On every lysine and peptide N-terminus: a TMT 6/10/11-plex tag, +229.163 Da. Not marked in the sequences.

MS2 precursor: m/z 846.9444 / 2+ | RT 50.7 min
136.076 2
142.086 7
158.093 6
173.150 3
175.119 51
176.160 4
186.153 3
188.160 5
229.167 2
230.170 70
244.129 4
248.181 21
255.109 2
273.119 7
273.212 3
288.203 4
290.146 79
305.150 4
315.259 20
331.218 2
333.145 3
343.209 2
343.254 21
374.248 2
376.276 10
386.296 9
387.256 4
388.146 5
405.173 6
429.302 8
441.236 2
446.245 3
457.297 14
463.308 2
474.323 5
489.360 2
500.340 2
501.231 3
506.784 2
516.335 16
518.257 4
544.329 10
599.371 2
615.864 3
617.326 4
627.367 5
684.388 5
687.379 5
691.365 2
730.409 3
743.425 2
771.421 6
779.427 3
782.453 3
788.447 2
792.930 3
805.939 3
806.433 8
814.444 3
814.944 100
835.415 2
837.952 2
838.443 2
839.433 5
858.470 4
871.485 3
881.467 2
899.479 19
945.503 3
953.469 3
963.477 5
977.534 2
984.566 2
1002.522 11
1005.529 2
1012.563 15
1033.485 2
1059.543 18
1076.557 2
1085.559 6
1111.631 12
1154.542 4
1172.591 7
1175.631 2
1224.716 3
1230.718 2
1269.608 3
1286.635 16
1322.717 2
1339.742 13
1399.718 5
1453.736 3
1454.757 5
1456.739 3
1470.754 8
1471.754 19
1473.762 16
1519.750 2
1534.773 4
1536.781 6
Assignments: y1 +R 175.12; y2 +D 290.15; y3 +D 405.17; y4 +I 518.26; y5 +V 617.33; y6 +L 730.41; y7 +Q 858.47; y8 +S 945.50; y9 +G 1002.52; b1 +L 343.25; b2 +N 457.30; b3 +S 544.33; b4 +M[Oxidation] 691.37; b6 +GS 835.42; b7 +Q 963.48; b8 +L 1076.56; b9 +V 1175.63; y1-NH3 158.09; y2-NH3 273.12; y3-NH3 388.15; y4-NH3 501.23; y10-CH4SO 1085.56; y11-CH4SO 1172.59; y12-CH4SO 1286.64; b4-CH4SO 627.37; b5-CH4SO 684.39; b6-CH4SO 771.42; b7-CH4SO 899.48; b8-CH4SO 1012.56; b8-NH3 1059.54; b9-CH4SO 1111.63; b10-CH4SO 1224.72; b11-CH4SO 1339.74; a1 315.26; a2 429.30; a3 516.34; parent-CH4SO^2 814.94; intact tag 230.17
Top hit: LNSM[Oxidation]GSQLVIDDR (very high)
PTMs: oxidation on M4; Formula: C67[13C]4H122N19[15N]O25S; Intensity explained: 69%; Bonds covered: 12 of 12; Precursor neutral mass: 1691.874 Da; Residues the ladder does not order: none

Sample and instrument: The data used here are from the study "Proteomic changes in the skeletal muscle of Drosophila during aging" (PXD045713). The specimen is from Drosophila melanogaster. Thoraces (50 per sample) homogenised in 8 M urea, LysC/trypsin digestion, TMT 10-plex labelling, pooled, basic pH reverse-phase fractionation, acidic pH C18 nanoLC-MS/MS on Orbitrap Fusion, data-dependent HCD. Proteolytic enzyme: trypsin. Measured on Orbitrap Fusion (HCD).